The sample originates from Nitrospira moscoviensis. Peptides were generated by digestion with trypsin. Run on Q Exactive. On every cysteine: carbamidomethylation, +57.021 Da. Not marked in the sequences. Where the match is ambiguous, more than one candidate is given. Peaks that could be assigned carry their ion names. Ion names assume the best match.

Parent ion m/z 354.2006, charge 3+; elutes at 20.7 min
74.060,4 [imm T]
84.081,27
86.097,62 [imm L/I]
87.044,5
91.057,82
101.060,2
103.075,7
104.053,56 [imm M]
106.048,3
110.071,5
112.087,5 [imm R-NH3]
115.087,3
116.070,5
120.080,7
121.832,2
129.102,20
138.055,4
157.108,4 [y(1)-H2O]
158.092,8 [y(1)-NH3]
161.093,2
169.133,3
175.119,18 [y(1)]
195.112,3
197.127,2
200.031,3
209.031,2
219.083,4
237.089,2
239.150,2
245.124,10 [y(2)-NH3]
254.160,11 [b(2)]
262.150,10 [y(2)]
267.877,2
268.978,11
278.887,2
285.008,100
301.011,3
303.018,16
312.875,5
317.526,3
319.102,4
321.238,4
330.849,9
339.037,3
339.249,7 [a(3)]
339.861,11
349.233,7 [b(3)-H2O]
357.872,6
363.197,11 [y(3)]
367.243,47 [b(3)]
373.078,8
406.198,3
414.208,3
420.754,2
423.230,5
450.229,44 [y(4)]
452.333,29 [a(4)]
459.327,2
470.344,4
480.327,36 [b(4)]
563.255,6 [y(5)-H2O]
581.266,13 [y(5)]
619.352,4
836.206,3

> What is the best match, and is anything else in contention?
  RPLLMSTSR [very strong, 99%]